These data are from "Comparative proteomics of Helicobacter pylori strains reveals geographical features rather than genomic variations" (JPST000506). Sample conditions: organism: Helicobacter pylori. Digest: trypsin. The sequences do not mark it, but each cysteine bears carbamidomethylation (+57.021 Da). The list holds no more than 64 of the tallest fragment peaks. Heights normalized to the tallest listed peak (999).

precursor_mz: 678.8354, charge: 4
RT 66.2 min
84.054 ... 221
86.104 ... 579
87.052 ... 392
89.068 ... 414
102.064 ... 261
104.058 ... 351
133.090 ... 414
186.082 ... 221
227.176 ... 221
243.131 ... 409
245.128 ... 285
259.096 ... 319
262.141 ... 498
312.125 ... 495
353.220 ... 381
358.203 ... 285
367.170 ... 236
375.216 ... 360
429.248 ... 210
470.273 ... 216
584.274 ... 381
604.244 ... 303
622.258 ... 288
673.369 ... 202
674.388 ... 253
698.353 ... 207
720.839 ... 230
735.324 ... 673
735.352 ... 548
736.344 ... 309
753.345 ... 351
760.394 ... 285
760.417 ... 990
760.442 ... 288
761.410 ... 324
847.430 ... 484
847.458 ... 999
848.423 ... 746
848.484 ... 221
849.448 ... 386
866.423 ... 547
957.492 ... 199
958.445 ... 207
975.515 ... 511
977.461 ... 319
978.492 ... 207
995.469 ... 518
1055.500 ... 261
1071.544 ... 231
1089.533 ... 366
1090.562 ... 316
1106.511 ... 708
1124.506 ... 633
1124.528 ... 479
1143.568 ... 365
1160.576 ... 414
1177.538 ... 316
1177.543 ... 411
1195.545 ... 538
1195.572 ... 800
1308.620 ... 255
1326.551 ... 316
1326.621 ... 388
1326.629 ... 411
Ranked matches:
* ESNAHTLIEEAMLLANQSSANLLDK - confident, 99%
Calculated monoisotopic mass: 2711.3436 Da | Matched intensity: 47% | Backbone bonds with an ion: 12 of 24 | Observed mass: 2711.312 Da | Peptide ends: one end was not made by the enzyme
Ion assignments: 227.176: internal LI; 262.141: y2; 312.125: b6-NH3++; 358.203: y3-NH3; 622.258: b6-H2O; 735.352: b7-H2O; 753.345: b7; 760.417: y7; 847.458: y8; 848.423: b8-H2O; 866.423: b8; 957.492: y9-H2O; 975.515: y9; 977.461: b9-H2O; 995.469: b9; 1071.544: y10-H2O; 1089.533: y10; 1106.511: b10-H2O; 1124.528: b10; 1143.568: y11-NH3; 1160.576: y11; 1177.543: b11-H2O; 1195.572: b11; 1326.621: b12